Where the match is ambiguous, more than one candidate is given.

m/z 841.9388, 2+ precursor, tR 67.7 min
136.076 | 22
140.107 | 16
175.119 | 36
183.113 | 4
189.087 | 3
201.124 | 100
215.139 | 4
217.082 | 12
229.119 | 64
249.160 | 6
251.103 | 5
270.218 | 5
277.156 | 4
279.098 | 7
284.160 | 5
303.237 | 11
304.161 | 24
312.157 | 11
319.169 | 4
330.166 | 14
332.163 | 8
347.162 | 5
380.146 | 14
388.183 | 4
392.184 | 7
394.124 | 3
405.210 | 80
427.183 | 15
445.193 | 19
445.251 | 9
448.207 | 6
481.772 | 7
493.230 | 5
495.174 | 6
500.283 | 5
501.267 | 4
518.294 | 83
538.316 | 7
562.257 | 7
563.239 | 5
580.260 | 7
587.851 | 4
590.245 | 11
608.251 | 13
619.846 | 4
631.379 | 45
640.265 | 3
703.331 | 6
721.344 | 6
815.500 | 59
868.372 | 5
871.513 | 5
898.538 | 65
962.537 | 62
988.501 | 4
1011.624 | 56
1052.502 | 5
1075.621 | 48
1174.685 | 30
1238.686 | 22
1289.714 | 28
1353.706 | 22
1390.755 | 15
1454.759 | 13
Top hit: DLTDYLM[Oxidation]K[Propionyl]ILTER, probability 90%
Mods: oxidation on M7 and propionylation on K8
Theoretical neutral mass: 1681.8597 Da
Precursor error: +2.0 ppm
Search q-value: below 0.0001
Assignments: y1+ at 175.12; y2+ at 304.16; y3+ at 405.21; y4+ at 518.29; y5+ at 631.38; y6+ at 815.50; y7+ at 962.54; y7++ at 481.77; y8+ at 1075.62; y8++ at 538.32; y9+ at 1238.69; y9++ at 619.85; y10+ at 1353.71; y11+ at 1454.76; b2+ at 229.12; b3+ at 330.17; b4+ at 445.19; b5+ at 608.25; b6+ at 721.34; b7+ at 868.37; b8+ at 1052.50; y3-NH3+ at 388.18; y4-H2O+ at 500.28; y4-NH3+ at 501.27; y7-CH4SO+ at 898.54; y8-CH4SO+ at 1011.62; y9-CH4SO+ at 1174.69; y9-CH4SO++ at 587.85; y10-CH4SO+ at 1289.71; y11-CH4SO+ at 1390.76; b3-H2O+ at 312.16; b4-H2O+ at 427.18; b5-H2O+ at 590.25; b6-H2O+ at 703.33; b8-CH4SO+ at 988.50; a2+ at 201.12; a5+ at 580.26; internal TD-CO at 189.09; internal LT at 215.14; internal TD at 217.08; internal YL-CO at 249.16; internal DY-CO at 251.10; internal YL at 277.16; internal DY at 279.10; internal M[Oxidation]K[Propionyl] at 332.16; internal TDY at 380.15; internal DYL at 392.18; internal LM[Oxidation]K[Propionyl] at 445.25; internal LTDY at 493.23; Y immonium at 136.08

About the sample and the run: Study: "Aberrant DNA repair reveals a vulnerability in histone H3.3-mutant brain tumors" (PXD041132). Sampled organism(s): Homo sapiens. Digestion: trypsin. Instrument used: Q Exactive HF. Fragmentation used: HCD.